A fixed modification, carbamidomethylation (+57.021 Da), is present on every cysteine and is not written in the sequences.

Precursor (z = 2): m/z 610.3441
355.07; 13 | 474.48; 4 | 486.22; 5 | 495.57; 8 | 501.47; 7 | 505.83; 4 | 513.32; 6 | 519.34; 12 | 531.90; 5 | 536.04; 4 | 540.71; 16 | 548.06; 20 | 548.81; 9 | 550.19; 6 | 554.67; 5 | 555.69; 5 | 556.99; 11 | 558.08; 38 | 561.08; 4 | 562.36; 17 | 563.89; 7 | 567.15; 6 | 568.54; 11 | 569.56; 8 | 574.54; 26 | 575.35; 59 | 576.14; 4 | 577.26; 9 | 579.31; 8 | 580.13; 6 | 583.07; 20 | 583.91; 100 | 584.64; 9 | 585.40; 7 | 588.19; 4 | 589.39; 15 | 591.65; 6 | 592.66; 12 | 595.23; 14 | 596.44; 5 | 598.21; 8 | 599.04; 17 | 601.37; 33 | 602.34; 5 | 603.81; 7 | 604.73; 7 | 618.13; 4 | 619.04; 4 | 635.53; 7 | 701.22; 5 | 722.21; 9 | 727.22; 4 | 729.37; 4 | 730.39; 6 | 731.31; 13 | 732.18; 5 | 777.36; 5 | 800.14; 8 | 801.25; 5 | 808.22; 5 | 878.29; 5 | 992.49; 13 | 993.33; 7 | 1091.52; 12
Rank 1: KVNFLVENTR
How sure: high, 90%
Molecular formula: C54H90N16O16 | Calculated monoisotopic mass: 1218.6721 Da | Precursor error: +1.3 ppm | Matched intensity: 13% | Backbone bonds with an ion: 4 of 9 | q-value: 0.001 | Source protein: DNA-directed RNA polymerase subunit alpha (rpoA, A0A0U2WQZ9) | Taxon: Eubacterium limosum | Order not fixed by the main ion series: N3-F4, L5-V6, E7-R10
What each peak is:
519.34,y4
601.37,parent-H2O++
731.31,y6
732.18,y6 isotope
992.49,y8
993.33,y8 isotope
1091.52,y9

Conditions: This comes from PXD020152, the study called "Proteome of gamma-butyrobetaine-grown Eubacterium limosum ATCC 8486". The sample under study is from Eubacterium limosum. The sample: strain: ATCC 8486; genome: CP019962.1; material: cells; treatment: gamma-butyrobetaine as growth substrate; dose: 50 mM; medium: defined anaerobic low salt medium. Digestion was done with trypsin. Run on Orbitrap Fusion. Fragments were measured at unit resolution, so match them within 0.5 m/z.